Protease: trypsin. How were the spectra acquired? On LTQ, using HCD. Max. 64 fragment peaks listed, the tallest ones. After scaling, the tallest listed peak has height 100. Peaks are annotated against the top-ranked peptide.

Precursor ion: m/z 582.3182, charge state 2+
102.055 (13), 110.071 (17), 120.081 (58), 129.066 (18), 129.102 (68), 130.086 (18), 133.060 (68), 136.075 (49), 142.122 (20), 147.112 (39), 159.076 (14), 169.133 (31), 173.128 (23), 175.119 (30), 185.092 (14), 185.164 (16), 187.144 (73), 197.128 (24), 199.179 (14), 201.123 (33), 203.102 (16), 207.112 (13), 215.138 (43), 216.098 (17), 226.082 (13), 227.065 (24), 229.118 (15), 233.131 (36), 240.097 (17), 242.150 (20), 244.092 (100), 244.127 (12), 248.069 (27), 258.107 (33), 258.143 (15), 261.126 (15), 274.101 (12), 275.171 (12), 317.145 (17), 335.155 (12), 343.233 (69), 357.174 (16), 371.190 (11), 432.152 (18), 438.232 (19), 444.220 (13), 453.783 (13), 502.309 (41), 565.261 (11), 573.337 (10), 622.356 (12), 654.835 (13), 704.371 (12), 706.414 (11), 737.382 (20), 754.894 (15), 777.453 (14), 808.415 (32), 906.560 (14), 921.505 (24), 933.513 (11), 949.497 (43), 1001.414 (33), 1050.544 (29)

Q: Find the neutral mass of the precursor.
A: Multiplying (m/z − 1.00728) by 2 gives a neutral mass of 1162.622 Da.

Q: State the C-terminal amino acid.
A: Lysine (K).

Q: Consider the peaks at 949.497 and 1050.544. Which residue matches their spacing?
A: A gap of 101.047 fits threonine (T), residue mass 101.048.

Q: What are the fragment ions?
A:
y(1)	147.11
y(3)	343.23
y(6)	706.41
y(7)	777.45
y(9)	949.50
y(10)	1050.54
b(2)	215.14
y(1)-H2O	129.10
y(1)-NH3	130.09
y(8)-NH3++	438.23
b(2)-H2O	197.13
a(2)	187.14
GDA internal	244.09
TGD internal	274.10
immonium Y	136.08

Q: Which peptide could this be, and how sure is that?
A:
* ITGDASYLPVK: confident

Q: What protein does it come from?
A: Putative pectinesterase/pectinesterase inhibitor 43 (PME43, O23447), residues 590 to 600; it is shared, with other genes numbering 5.